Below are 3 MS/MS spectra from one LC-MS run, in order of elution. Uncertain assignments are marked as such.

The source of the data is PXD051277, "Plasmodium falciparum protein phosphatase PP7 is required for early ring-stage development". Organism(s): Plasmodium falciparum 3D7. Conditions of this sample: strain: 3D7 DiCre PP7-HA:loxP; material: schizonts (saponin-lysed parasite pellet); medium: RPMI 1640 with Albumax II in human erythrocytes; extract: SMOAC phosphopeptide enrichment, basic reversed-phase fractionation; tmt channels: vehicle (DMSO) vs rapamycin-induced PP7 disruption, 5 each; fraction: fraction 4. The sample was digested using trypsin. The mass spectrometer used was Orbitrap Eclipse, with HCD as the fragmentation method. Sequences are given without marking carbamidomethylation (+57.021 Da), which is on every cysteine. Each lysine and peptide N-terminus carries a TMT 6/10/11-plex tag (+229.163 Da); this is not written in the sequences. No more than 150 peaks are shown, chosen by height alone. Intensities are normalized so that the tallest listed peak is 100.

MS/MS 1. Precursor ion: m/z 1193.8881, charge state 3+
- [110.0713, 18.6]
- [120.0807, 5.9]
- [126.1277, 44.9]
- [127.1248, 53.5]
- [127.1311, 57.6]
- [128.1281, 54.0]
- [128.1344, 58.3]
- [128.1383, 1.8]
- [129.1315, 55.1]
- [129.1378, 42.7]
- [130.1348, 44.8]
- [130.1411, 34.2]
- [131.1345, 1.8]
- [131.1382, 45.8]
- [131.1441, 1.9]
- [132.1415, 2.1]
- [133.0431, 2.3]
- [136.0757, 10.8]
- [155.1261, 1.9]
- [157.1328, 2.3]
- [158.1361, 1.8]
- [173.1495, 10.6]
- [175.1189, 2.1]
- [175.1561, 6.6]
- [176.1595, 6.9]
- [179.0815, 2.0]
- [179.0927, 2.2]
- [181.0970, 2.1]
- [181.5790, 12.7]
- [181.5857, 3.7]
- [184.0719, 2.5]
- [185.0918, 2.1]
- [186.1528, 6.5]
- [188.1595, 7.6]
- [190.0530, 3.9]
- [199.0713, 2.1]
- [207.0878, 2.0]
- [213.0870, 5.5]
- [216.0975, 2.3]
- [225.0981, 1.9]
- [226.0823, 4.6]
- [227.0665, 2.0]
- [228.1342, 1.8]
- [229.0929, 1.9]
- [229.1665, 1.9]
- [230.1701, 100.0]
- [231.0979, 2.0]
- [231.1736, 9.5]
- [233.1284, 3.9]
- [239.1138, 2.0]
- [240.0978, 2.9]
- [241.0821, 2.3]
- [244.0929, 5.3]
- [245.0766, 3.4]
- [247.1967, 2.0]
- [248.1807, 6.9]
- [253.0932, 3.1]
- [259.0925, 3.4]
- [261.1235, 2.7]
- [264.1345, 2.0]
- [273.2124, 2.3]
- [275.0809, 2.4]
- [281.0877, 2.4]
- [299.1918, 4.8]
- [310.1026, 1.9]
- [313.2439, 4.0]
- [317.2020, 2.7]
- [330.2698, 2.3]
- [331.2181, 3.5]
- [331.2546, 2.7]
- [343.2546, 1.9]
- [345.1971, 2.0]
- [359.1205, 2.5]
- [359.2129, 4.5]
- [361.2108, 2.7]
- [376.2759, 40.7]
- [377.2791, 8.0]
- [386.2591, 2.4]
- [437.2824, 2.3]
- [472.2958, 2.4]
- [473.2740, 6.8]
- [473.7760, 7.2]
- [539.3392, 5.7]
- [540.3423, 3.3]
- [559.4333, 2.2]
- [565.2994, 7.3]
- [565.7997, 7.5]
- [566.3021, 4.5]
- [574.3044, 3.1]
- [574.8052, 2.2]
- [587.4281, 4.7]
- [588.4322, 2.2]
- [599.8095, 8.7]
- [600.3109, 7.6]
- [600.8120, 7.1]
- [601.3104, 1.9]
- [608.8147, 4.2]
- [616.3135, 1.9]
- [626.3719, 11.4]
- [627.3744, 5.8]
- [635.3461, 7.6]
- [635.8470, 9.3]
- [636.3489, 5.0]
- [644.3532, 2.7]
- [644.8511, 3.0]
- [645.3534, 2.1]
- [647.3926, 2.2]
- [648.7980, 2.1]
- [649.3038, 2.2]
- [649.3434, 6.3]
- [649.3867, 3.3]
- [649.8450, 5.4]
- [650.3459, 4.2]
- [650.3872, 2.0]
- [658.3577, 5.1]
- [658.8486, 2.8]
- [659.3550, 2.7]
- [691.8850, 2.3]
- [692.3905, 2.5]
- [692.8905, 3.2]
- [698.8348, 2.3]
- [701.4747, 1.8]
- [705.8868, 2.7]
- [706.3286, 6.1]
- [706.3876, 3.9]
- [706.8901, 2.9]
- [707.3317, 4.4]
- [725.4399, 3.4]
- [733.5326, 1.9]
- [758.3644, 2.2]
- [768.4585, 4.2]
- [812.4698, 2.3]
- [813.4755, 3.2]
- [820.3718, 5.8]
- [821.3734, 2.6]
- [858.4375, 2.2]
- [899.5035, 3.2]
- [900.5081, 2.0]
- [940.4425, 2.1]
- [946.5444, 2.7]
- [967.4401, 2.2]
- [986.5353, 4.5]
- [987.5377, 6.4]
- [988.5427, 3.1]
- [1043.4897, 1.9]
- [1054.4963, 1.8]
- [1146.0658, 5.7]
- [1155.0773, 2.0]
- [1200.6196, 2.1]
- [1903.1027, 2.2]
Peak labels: y1 (376.2759), y2 (539.3392), y3 (626.3719), y4 (725.4399), y5 (812.4698), y6 (899.5035), y7 (986.5353), b1 (587.4281), b2 (701.4747), b4²⁺ (473.2740), b6-H3PO4²⁺ (565.2994), b7-H3PO4²⁺ (648.7980), a1 (559.4333), imm(C(cam)) (133.0431), imm(Y) (136.0757), cleaved tag (230.1701), reporter (126.1277), reporter (127.1248), reporter (127.1311), reporter (128.1281), reporter (128.1344), reporter (128.1383), reporter (129.1315), reporter (129.1378), reporter (130.1348), reporter (130.1411), reporter (131.1345), reporter (131.1382), reporter (131.1441), reporter 13C (132.1415), cleaved tag 13C (231.1736), y1 13C (377.2791), b4²⁺ 13C (473.7760), y2 13C (540.3423), b6-H3PO4²⁺ 13C (565.7997), b6-H3PO4²⁺ 13C2 (566.3021), b1 13C (588.4322), y3 13C (627.3744), b7-H3PO4²⁺ 13C (649.3038), y6 13C (900.5081)
Shortlist:
#1 KNEDS[+79.9663]DS[+79.9663]VILCNEDENISSSVSYK (70%)
#2 KNEDS[+79.9663]DSVILCNEDENIS[+79.9663]SSVSYK (10%)
#3 KNEDSDS[+79.9663]VILCNEDENIS[+79.9663]SSVSYK (5%)
The peaks do not settle the modification site.
Protein: Ubiquitin carboxyl-terminal hydrolase, putative (PF3D7_0726500, Q8IBJ1)

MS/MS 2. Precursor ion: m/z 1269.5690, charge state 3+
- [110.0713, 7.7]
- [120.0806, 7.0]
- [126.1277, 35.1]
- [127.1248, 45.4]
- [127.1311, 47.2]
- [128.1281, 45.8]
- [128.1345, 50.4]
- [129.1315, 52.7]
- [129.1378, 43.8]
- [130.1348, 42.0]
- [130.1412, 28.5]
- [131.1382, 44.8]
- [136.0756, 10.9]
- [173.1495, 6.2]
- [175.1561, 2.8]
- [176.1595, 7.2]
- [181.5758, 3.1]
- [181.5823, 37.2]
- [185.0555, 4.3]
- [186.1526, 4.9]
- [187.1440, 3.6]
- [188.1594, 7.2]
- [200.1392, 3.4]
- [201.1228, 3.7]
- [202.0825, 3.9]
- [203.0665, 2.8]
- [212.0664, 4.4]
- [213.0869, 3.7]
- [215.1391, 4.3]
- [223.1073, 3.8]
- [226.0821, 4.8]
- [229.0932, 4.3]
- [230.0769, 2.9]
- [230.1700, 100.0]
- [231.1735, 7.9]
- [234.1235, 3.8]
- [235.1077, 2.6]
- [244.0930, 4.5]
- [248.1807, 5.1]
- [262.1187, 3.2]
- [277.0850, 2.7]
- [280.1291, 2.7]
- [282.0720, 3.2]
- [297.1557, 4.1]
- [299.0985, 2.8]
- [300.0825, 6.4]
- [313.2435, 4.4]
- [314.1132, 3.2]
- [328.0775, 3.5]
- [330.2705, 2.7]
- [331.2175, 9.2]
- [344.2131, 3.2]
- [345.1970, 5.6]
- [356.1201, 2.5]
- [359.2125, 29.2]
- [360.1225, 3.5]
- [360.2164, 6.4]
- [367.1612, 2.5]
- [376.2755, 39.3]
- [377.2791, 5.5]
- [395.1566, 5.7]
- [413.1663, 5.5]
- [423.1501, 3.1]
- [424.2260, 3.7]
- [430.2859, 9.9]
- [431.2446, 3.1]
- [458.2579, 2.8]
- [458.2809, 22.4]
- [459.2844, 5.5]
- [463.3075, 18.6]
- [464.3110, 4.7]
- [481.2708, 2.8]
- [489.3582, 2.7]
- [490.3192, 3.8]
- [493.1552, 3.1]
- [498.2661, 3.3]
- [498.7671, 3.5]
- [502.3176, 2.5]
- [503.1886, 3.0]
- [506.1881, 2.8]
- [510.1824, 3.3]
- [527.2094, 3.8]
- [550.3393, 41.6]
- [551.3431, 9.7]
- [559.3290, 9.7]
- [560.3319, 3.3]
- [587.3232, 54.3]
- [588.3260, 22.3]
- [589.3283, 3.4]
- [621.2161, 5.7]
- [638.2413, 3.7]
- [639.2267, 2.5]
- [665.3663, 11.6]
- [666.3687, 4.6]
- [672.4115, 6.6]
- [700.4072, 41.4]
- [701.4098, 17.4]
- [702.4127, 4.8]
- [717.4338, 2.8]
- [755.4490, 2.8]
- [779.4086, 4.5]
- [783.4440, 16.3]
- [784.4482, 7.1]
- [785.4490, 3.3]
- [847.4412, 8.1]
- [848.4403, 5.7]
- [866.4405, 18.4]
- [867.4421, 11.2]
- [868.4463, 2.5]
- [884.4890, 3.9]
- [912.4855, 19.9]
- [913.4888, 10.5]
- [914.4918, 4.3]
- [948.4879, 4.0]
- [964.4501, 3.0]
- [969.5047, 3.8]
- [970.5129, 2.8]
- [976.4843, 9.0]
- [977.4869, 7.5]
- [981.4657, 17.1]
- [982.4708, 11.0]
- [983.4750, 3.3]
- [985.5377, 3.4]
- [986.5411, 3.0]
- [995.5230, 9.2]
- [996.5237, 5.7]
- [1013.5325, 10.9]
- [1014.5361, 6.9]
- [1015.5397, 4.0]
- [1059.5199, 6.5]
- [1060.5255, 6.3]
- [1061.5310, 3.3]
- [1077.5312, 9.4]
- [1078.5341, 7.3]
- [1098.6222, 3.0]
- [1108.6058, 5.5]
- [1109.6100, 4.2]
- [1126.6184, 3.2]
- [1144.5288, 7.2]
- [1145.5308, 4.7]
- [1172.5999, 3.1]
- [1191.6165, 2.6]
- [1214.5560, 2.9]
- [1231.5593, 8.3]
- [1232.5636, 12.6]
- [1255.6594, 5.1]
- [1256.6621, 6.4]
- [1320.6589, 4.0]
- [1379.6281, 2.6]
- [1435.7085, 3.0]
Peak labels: y1 (376.2755), y2 (463.3075), y3 (550.3393), y4 (665.3663), y5 (779.4086), y6 (866.4405), y7 (981.4657), y8 (1144.5288), y9 (1231.5593), b1 (359.2125), b2 (458.2809), b3 (587.3232), b4 (700.4072), b5 (847.4412), b6 (976.4843), b7 (1077.5312), b5-CH4SO (783.4440), b6-CH4SO (912.4855), b7-CH4SO (1013.5325), b7-H2O (1059.5199), b8-CH4SO (1126.6184), b8-H2O (1172.5999), b9-CH4SO (1255.6594), a1 (331.2175), a2 (430.2859), a3 (559.3290), a4 (672.4115), a6 (948.4879), int DS-H2O (185.0555), int TI-CO (187.1440), int SN (202.0825), int DS (203.0665), int TI (215.1391), int EN-H2O (226.0821), int NN (229.0932), int ND (230.0769), int NF-CO (234.1235), int FS (235.1077), int EN (244.0930), int NF (262.1187), int M[+15.9949]E (277.0850), imm(F) (120.0806), imm(Y) (136.0756), cleaved tag (230.1700), reporter (126.1277), reporter (127.1248), reporter (127.1311), reporter (128.1281), reporter (128.1345), reporter (129.1315), reporter (129.1378), reporter (130.1348), reporter (130.1412), reporter (131.1382), cleaved tag 13C (231.1735), b1 13C (360.2164), y1 13C (377.2791), b2 13C (459.2844), y2 13C (464.3110), y3 13C (551.3431), a3 13C (560.3319), b3 13C (588.3260), b3 13C2 (589.3283), y4 13C (666.3687), b4 13C (701.4098), b4 13C2 (702.4127), b5-CH4SO 13C (784.4482), b5-CH4SO 13C2 (785.4490), b5 13C (848.4403), y6 13C (867.4421), y6 13C2 (868.4463), b6-CH4SO 13C (913.4888), b6-CH4SO 13C2 (914.4918), b6 13C (977.4869), y7 13C (982.4708), y7 13C2 (983.4750), b7-CH4SO 13C (1014.5361), b7-CH4SO 13C2 (1015.5397), b7-H2O 13C (1060.5255), b7-H2O 13C2 (1061.5310), b7 13C (1078.5341), y8 13C (1145.5308), b9-CH4SO 13C (1256.6621)
Shortlist:
#1 EVELM[+15.9949]ETIENLS[+79.9663]DDIGSNNFSYDSNDSSK (50%)
#2 EVELM[+15.9949]ETIENLSDDIGS[+79.9663]NNFSYDSNDSSK (45%)
#3 EVELM[+15.9949]ET[+79.9663]IENLSDDIGSNNFSYDSNDSSK (5%)
The peaks do not settle the modification site.
Protein: Uncharacterized protein (PF3D7_1328300, Q8IE43)

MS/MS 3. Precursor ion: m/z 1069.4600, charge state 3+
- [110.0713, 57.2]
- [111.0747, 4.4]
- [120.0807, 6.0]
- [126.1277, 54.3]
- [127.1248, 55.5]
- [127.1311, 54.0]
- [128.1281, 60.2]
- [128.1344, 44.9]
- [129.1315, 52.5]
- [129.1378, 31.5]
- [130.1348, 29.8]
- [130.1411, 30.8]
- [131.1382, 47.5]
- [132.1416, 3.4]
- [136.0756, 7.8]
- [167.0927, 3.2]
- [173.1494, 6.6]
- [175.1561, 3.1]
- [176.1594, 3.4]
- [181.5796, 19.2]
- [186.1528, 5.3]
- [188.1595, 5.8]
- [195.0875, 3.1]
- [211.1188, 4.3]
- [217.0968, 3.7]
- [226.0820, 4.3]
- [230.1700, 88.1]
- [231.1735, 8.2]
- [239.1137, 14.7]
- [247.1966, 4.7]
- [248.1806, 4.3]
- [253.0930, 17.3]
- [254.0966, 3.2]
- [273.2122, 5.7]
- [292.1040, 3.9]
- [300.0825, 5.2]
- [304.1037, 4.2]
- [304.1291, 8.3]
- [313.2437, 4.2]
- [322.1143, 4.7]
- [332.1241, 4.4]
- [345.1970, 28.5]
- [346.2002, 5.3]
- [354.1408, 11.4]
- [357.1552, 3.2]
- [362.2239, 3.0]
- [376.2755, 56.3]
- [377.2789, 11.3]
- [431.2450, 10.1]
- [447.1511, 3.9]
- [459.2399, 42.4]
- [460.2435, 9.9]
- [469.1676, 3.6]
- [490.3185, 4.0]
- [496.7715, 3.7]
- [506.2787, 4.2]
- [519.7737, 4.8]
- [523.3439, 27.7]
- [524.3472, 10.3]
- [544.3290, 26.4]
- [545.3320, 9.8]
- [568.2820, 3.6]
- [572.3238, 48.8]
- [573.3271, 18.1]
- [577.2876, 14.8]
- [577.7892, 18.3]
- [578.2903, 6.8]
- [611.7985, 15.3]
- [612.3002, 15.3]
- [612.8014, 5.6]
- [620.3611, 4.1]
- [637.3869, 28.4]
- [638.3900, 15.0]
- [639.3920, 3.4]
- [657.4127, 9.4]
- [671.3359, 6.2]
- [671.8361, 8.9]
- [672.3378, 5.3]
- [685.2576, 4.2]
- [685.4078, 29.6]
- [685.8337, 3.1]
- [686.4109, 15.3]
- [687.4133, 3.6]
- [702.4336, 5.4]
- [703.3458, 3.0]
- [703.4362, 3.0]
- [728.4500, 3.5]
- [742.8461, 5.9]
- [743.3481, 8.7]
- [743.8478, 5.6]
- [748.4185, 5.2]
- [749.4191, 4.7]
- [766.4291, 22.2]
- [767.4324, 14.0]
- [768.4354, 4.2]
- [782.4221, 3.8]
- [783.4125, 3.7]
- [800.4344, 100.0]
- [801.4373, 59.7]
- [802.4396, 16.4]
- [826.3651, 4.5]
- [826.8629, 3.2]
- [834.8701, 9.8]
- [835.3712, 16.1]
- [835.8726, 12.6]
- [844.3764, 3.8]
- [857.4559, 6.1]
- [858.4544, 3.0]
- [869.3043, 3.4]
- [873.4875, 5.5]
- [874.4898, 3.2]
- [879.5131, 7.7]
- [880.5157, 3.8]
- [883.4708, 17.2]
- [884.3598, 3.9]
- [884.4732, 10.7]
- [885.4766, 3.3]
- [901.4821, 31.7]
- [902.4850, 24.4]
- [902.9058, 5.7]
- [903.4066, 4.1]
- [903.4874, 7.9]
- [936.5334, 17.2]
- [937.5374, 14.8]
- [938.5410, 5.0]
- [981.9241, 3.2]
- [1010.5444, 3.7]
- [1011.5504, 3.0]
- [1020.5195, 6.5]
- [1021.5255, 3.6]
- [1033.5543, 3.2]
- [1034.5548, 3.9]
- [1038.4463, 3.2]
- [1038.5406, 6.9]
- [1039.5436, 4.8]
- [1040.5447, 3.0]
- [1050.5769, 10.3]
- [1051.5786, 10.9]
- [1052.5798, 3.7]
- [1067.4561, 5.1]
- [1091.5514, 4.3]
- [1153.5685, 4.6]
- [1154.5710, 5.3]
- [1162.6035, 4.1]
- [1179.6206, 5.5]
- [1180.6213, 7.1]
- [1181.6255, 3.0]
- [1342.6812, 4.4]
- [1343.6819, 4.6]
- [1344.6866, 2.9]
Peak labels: y1 (376.2755), y2 (523.3439), y3 (637.3869), y4 (766.4291), y5 (879.5131), y6 (936.5334), y7 (1050.5769), y8 (1179.6206), y9 (1342.6812), b1 (345.1970), b2 (459.2399), b3 (572.3238), b4 (685.4078), b5 (800.4344), b6 (901.4821), b7 (1038.5406), b7²⁺ (519.7737), b8 (1153.5685), b8²⁺ (577.2876), y3-NH3 (620.3611), y4-H2O (748.4185), y7-NH3 (1033.5543), y8-NH3 (1162.6035), b5-H2O (782.4221), b5-NH3 (783.4125), b6-H2O (883.4708), b8-H2O²⁺ (568.2820), b9-H3PO4²⁺ (611.7985), b11-H3PO4²⁺ (742.8461), a2 (431.2450), a3 (544.3290), a4 (657.4127), a6 (873.4875), a7 (1010.5444), int TH-CO (211.1188), int TH (239.1137), int HD (253.0930), int DTH (354.1408), int DTHD (469.1676), imm(H) (110.0713), imm(F) (120.0807), imm(Y) (136.0756), cleaved tag (230.1700), reporter (126.1277), reporter (127.1248), reporter (127.1311), reporter (128.1281), reporter (128.1344), reporter (129.1315), reporter (129.1378), reporter (130.1348), reporter (130.1411), reporter (131.1382), imm(H) 13C (111.0747), reporter 13C (132.1416), cleaved tag 13C (231.1735), int HD 13C (254.0966), b1 13C (346.2002), y1 13C (377.2789), b2 13C (460.2435), y2 13C (524.3472), a3 13C (545.3320), b3 13C (573.3271), b8²⁺ 13C (577.7892), b8²⁺ 13C2 (578.2903), b9-H3PO4²⁺ 13C (612.3002), b9-H3PO4²⁺ 13C2 (612.8014), y3 13C (638.3900), y3 13C2 (639.3920), b4 13C (686.4109), b4 13C2 (687.4133), b11-H3PO4²⁺ 13C (743.3481), b11-H3PO4²⁺ 13C2 (743.8478), y4-H2O 13C (749.4191), y4 13C (767.4324), y4 13C2 (768.4354), b5 13C (801.4373), b5 13C2 (802.4396), a6 13C (874.4898), y5 13C (880.5157), b6-H2O 13C (884.4732), b6-H2O 13C2 (885.4766), b6 13C (902.4850), b6 13C2 (903.4874), y6 13C (937.5374), y6 13C2 (938.5410), a7 13C (1011.5504), y7-NH3 13C (1034.5548), b7 13C (1039.5436), b7 13C2 (1040.5447), y7 13C (1051.5786), y7 13C2 (1052.5798), b8 13C (1154.5710), y8 13C (1180.6213), y8 13C2 (1181.6255), y9 13C (1343.6819), y9 13C2 (1344.6866)
Shortlist:
#1 DNLLDTHDS[+79.9663]FDS[+79.9663]DYENGLENFK (95%)
Modifications: phosphorylation on S9 and phosphorylation on S12 | Explained intensity: 86% | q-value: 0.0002 | Protein: Rab GTPase activator, putative (PF3D7_1467900, Q8IKF8) | Order taken from the database: S9-D13